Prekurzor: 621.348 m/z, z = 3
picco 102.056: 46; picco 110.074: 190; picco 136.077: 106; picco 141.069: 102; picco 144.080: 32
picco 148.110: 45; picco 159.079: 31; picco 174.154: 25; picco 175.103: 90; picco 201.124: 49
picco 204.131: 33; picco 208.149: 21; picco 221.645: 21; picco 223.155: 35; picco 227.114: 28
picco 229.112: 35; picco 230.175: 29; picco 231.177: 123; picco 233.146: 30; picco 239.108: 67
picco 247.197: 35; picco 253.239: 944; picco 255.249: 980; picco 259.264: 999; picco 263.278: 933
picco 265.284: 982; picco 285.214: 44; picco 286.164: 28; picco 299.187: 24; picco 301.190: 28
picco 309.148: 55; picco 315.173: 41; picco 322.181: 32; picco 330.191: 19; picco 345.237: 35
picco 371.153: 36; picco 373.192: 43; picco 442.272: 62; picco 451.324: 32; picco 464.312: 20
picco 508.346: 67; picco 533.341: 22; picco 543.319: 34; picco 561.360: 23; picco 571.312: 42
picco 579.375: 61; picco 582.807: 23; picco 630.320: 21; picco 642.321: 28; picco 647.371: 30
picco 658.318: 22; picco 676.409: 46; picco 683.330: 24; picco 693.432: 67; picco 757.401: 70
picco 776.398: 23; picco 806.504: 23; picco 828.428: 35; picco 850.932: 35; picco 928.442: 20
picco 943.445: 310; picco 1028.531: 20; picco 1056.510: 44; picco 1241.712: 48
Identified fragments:
102.056  imm E
110.074  imm H
286.164  b2²⁺
442.272  b1
451.324  y1
508.346  y2
543.319  a2
571.312  b2
579.375  y3
642.321  b9²⁺
693.432  y4
806.504  y5
828.428  b5
943.445  b6
1028.531  a7
1056.510  b7
Candidate: (tmtpro)-HEADADLINAGK(tmtpro)
Estimated probability: 90%
Also possible: n/a
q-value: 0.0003
Precursor neutral mass: 1861.022 Da
Stretches of unproven order: A3-A5

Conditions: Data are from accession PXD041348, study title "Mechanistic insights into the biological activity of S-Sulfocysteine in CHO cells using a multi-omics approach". The biological source of the sample is Cricetulus griseus. The sample: run type: fraction series; strain: CHO-K1 GS; material: cells; extract: tryptic peptides, high pH reversed-phase fraction; fraction: fraction 2. Digestion enzyme: trypsin. The instrument in this experiment was timsTOF Pro.